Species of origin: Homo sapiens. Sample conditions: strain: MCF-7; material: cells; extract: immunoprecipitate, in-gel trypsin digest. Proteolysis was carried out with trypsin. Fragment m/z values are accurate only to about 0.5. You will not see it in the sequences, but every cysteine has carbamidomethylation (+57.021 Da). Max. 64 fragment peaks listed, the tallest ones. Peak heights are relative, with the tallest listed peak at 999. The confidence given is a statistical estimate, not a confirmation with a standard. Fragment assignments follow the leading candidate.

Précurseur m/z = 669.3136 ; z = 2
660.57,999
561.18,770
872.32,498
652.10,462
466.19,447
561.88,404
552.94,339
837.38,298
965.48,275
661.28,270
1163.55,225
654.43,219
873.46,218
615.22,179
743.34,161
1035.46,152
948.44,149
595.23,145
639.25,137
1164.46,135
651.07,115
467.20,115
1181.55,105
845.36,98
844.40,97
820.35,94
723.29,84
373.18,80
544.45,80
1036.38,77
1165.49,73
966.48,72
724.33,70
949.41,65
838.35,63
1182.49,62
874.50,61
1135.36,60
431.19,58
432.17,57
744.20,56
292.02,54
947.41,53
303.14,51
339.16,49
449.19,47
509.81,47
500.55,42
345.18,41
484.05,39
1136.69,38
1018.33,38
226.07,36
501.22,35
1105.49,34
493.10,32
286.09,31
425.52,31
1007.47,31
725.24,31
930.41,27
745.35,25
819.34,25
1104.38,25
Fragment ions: 303.14 (y2 +QR) | 466.19 (y3 +Y) | 595.23 (y4 +E) | 723.29 (y5 +Q) | 837.38 (y6 +N) | 965.48 (y7 +Q) | 561.18 (y8^2+ +R) | 373.18 (b3 +SER) | 501.22 (b4 +Q) | 615.22 (b5 +N) | 743.34 (b6 +Q) | 872.32 (b7 +E) | 1035.46 (b8 +Y) | 1163.55 (b9 +Q) | 286.09 (y2-17) | 449.19 (y3-17) | 819.34 (y6-18) | 820.35 (y6-17) | 947.41 (y7-18) | 948.44 (y7-17) | 1018.33 (b8-17) | 345.18 (a3) | 844.40 (a7) | 1007.47 (a8) | 660.57 (prec-18^2+) | 661.28 (prec-17^2+) | 467.20 (y3 isotope) | 744.20 (b6 isotope) | 838.35 (y6 isotope) | 873.46 (b7 isotope) | 949.41 (y7-17 isotope) | 966.48 (y7 isotope) | 1036.38 (b8 isotope) | 1164.46 (b9 isotope)
Sequence: SERQNQEYQR (confidence 0.99)
Calculated mass: 1336.6120 Da | Precursor error: +0.5 ppm | Explained intensity: 68% | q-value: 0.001